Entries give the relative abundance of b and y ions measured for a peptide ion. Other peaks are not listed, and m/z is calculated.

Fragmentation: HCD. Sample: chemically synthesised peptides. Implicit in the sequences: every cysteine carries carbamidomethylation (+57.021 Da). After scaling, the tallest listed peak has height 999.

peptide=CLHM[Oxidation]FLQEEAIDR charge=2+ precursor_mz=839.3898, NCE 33
175.119 807 y1+
290.146 102 y2+
403.230 61 y3+
474.267 225 y4+
603.310 156 y5+
702.832 353 y11++
732.352 241 y6+
759.375 50 y12++
860.411 384 y7+
973.495 570 y8+
1120.563 999 y9+
1267.599 318 y10+
1404.658 70 y11+

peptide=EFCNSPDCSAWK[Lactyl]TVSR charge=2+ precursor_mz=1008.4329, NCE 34
175.119 999 y1+
262.151 252 y2+
361.219 169 y3+
462.267 518 y4+
662.383 370 y5+
848.462 397 y6+
919.500 230 y7+
1006.532 335 y8+

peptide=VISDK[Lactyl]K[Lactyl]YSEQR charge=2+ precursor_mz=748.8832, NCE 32
175.119 658 y1+
213.160 264 b2+
300.192 98 b3+
303.178 331 y2+
408.229 45 b6++
415.219 368 b4+
432.220 69 y3+
519.252 430 y4+
541.777 186 y7++
599.291 12 y8++
615.335 55 b5+
642.807 16 y9++
682.315 689 y5+
699.349 145 y10++
815.451 30 b6+
882.432 421 y6+
1082.548 215 y7+
1197.575 171 y8+
1284.607 999 y9+

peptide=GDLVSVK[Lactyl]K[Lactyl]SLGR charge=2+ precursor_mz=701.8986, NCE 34
173.056 26 b2+
175.119 191 y1+
232.140 102 y2+
286.140 352 b3+
345.224 47 y3+
385.208 17 b4+
416.748 30 y6++
432.257 148 y4+
466.282 17 y7++
632.373 168 y5+
832.489 353 y6+
931.557 187 y7+
1018.589 999 y8+
1117.658 133 y9+